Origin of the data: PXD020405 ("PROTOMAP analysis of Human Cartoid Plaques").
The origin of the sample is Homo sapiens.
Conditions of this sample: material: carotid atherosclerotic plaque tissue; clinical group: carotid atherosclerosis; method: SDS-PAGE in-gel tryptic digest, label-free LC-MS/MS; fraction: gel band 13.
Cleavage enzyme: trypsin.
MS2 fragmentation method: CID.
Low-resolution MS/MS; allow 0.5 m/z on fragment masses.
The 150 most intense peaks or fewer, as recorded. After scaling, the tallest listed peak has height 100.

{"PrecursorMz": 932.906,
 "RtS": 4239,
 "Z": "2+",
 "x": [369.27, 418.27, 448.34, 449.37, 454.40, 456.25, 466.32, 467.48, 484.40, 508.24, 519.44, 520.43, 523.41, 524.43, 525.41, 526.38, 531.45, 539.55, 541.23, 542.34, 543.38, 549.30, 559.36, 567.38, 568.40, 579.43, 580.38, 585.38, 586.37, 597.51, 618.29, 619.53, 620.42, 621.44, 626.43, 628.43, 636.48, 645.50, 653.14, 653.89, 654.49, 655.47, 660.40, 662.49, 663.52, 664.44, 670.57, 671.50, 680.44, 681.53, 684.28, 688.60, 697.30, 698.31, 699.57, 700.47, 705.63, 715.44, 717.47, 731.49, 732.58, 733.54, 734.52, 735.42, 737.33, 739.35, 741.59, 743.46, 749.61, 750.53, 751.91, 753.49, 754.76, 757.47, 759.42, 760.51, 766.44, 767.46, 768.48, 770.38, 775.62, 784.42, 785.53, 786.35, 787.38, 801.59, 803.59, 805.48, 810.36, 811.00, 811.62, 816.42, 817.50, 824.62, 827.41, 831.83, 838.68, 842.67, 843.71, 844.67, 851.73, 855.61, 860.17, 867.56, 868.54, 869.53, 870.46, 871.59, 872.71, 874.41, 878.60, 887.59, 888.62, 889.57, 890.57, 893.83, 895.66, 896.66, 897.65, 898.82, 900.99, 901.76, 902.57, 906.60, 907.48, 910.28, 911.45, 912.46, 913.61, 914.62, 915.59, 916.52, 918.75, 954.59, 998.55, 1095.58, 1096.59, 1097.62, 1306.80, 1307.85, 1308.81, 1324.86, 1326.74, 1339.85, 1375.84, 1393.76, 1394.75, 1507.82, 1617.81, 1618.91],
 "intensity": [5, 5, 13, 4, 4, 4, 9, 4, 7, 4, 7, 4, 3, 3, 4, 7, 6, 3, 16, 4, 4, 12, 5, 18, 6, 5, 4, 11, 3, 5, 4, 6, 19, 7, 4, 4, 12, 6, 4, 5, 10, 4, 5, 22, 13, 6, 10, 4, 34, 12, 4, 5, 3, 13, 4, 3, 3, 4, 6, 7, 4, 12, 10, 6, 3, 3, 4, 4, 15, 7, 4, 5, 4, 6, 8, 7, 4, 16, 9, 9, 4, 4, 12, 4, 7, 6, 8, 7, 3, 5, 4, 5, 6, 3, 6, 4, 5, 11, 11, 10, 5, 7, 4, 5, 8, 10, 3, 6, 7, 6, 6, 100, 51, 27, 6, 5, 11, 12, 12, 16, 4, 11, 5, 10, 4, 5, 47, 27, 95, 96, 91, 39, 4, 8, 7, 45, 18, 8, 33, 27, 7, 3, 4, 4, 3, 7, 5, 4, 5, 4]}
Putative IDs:
* EDLNSPNPSPGGC(+71.04)YDTK [0.35]
Observed mass: 1863.797 Da
Fragment matches:
- y4, 526.38
- y6, 757.47
- y8, 911.45
- y9, 998.55
- y10, 1095.58
- y12, 1306.80
- y13, 1393.76
- y14, 1507.82
- b5, 559.36
- b7, 770.38
- b8, 867.56
- b9, 954.59
- b15, 1617.81
- y6-H2O, 739.35
- b4-H2O, 454.40
- b5-H2O, 541.23
- b7-NH3, 753.49
- a6, 628.43
- y8 isotope, 912.46
- y10 isotope, 1096.59
- y12 isotope, 1307.85
- y13 isotope, 1394.75
- b15 isotope, 1618.91